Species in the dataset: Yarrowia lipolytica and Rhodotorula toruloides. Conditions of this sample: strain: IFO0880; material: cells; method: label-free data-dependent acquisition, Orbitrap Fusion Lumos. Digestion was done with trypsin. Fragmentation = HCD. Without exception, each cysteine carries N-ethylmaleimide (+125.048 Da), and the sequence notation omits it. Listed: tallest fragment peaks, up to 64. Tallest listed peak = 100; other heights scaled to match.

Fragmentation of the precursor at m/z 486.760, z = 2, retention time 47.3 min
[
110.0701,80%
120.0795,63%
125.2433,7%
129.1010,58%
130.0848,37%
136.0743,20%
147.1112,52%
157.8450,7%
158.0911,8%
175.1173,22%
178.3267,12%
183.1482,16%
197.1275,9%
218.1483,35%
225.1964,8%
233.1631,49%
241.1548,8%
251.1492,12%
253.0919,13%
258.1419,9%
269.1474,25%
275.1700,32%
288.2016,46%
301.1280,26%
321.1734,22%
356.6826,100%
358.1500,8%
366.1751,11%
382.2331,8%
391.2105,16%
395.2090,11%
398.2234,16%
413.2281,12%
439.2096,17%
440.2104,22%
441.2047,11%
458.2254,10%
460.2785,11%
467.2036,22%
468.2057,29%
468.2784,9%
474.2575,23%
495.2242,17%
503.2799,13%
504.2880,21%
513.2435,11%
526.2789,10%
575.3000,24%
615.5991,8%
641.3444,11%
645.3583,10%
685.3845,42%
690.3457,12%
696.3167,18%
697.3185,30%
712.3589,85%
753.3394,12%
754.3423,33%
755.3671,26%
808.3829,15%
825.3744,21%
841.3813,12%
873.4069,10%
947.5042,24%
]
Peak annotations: {"110.0701": "immonium H", "120.0795": "immonium F", "129.1010": "y1-18", "130.0848": "y1-17", "147.1112": "y1", "218.1483": "y2", "233.1631": "a2", "251.1492": "int IH", "253.0919": "int HD", "356.6826": "y6^2", "366.1751": "int IHD", "413.2281": "y7^2", "460.2785": "y4", "513.2435": "b4", "575.3000": "y5", "712.3589": "y6", "755.3671": "b6"}
Rank 1: FIHDIEAK
How sure: very strong, 99%
Molecular formula: C45H69N11O13 | Calculated mass: 971.5076 Da | Intensity explained: 46% | Backbone bonds with an ion: 6 of 7 | Precursor neutral mass: 971.505 Da | Specificity: one end was not made by the enzyme | Order not fixed by the main ion series: I5-E6